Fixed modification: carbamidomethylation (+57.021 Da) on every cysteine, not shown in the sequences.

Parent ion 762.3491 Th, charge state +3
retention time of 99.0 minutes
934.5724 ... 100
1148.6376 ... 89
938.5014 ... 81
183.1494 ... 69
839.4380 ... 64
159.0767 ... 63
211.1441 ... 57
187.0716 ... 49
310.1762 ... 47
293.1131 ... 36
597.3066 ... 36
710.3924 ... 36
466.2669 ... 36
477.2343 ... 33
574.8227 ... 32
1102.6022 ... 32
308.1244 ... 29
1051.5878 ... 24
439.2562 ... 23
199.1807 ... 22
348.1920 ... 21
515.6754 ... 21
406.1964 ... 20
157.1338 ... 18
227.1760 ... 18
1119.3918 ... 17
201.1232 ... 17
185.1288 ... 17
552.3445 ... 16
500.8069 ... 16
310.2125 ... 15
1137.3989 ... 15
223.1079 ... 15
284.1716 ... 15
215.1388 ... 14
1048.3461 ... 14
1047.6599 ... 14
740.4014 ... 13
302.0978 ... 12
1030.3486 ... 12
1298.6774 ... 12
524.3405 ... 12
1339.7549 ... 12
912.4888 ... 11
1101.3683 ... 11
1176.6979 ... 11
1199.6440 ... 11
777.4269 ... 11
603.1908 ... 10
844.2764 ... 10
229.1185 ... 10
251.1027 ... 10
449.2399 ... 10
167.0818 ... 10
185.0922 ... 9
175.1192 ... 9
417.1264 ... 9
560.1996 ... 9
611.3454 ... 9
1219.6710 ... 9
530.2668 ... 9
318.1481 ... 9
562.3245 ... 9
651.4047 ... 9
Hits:
  DAN(+0.98)GDECTTTAPLVELMGVYK, confident, 98%
Modifications: deamidation on N3
Calculated mass: 2284.0239 Da
Mass error: +0.7 ppm
Share of listed intensity explained: 56%
Backbone bonds with an ion: 12 of 20
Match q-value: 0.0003
Observed mass: 2284.025 Da
Fragment matches:
a2: 159.0767
PL-CO internal: 183.1494
b2: 187.0716
VE-CO internal: 201.1232
PL internal: 211.1441
VE internal: 229.1185
b3: 302.0978
y2: 310.1762
PLV internal: 310.2125
N(+0.98)GDE internal: 417.1264
PLVE internal: 439.2562
y4-NH3: 449.2399
y4: 466.2669
y10(2+): 574.8227
y5: 597.3066
b6: 603.1908
y6: 710.3924
y7: 839.4380
y8: 938.5014
b10-H2O: 1048.3461
y9: 1051.5878
b11-H2O: 1119.3918
b11: 1137.3989
y10: 1148.6376
y11: 1219.6710

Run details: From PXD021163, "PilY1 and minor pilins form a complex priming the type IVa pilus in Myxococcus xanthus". Sample organism: Myxococcus xanthus DK 1622. The sample: strain: DK1622 derivative. enzyme=trypsin. For these measurements the instrument was Q Exactive.